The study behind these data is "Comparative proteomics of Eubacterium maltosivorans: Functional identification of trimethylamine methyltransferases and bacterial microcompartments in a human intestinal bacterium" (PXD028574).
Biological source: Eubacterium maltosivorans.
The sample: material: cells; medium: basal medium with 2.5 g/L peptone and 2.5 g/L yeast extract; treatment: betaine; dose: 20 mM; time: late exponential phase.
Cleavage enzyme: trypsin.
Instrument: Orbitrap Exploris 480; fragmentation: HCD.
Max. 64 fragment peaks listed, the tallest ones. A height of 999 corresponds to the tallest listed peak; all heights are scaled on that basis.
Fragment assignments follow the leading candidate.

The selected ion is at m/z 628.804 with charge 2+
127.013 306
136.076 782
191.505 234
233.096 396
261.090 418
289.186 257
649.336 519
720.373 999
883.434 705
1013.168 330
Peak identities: 649.34 = y6; 720.37 = y7 +A; 883.43 = y8 +Y; 261.09 = b2 +EM; 233.10 = a2; 136.08 = imm Y
Sequences that fit:
#1 EMLYACTNIKA - 0.90
Modified residues: none | Molecular formula: C54H89N13O17S2 | Calculated monoisotopic mass: 1255.5941 Da | Observed mass: 1255.593 Da | Residues whose order the peaks leave open: E1-M2, C6-A11